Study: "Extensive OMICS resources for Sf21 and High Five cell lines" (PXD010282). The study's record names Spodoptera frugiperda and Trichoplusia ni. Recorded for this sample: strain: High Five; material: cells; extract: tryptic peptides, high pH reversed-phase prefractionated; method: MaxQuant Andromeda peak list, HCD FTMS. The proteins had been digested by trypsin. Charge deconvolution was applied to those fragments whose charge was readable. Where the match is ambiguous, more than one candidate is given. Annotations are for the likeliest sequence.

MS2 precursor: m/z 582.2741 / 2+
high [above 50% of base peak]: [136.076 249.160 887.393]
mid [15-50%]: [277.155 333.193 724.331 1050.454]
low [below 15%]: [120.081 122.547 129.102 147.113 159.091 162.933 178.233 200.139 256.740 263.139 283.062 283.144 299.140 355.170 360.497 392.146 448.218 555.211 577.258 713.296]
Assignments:
Imm-F 120.081
y1-H2O+ 129.102
Imm-Y 136.076
y1+ 147.113
Imm-W 159.091
a2+ 249.160
b2+ 277.155
y2+ 333.193
internal-FED 392.146
y3+ 448.218
internal-YFED 555.211
y4+ 577.258
y5+ 724.331
y6+ 887.393
y7+ 1050.454
Sequence: IYYFEDWK
Estimated probability: 99%
Runners-up: none close
Molecular formula: C59H74N10O15; Calculated monoisotopic mass: 1162.5335 Da; Matched intensity: 87%; Bonds covered: 7 of 7; Protein match: Esterase FE4-like (LOC113492818, A0A7E5VDE7); Residues: 344-351; Taxon: Trichoplusia ni; Observed mass: 1162.534 Da